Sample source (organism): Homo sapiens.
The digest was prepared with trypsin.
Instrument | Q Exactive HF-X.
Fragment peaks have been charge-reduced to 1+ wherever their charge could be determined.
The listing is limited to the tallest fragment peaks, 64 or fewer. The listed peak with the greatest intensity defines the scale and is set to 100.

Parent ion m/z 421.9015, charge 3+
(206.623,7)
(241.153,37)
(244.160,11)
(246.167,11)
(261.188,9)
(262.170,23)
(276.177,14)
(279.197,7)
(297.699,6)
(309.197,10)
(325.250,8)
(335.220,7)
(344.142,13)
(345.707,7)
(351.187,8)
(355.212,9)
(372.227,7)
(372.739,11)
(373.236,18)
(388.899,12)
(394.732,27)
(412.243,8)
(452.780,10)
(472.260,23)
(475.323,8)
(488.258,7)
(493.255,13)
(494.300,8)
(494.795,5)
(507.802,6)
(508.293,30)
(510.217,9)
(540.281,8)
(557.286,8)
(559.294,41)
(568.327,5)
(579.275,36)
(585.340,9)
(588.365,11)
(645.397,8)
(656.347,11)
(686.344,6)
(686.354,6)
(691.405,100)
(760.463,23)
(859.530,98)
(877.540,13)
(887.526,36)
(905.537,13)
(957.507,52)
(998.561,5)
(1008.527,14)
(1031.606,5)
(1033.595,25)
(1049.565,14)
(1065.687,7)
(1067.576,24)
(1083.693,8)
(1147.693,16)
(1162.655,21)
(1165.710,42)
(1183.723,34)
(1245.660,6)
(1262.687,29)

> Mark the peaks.
y2 +QK[+4.0251]	279.197
y4 +PV	475.323
b2 +R[+6.0201]R[+6.0201]	325.250
b4^2+ +PE	276.177
b8^2+	493.255
b9^2+ +Q	557.286
y2-18	261.188
y2-17	262.170
b6-98	691.405
b7-98^2+	394.732
b8-98	887.526
b9-98^2+	508.293

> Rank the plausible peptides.
R[+6.0201]R[+6.0201]PEAS[+79.9663]PVQK[+4.0251] [near certain]

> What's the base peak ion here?
The ion b6-98 gives the peak at m/z 691.405; it corresponds to the first 6 residues (RRPEAS), charge 1+ after loss of phosphoric acid.